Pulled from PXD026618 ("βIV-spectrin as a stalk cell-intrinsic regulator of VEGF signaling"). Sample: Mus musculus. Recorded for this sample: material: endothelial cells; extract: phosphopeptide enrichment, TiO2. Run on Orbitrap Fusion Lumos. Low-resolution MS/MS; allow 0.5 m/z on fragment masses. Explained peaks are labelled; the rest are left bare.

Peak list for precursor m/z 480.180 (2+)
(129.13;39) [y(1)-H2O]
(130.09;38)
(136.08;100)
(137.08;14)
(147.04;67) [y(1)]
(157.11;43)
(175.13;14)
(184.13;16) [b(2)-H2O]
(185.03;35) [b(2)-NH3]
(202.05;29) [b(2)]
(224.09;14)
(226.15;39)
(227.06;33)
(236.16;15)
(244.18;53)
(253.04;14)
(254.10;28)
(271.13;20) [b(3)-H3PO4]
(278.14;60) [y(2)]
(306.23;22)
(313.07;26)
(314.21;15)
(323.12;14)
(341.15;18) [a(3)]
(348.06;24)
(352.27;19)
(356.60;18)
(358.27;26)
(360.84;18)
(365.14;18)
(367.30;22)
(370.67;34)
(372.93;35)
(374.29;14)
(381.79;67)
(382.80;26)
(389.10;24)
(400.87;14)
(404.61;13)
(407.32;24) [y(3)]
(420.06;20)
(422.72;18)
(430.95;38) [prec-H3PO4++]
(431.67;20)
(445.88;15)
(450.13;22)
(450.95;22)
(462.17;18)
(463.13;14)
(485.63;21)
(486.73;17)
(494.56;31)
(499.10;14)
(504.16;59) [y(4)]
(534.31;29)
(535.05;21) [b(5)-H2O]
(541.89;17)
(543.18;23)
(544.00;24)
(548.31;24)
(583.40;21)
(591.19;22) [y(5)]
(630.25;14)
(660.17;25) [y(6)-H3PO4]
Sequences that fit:
- SNS[Phospho]SPEMK, probability 40%
- S[Phospho]NSSPEMK, probability 35%
- SNSS[Phospho]PEMK, probability 25%
The peaks do not settle the modification site.
Source protein: Serine/arginine repetitive matrix protein 2 (Srrm2, Q8BTI8)
Residues: 741-748
Protein's organism: Mus musculus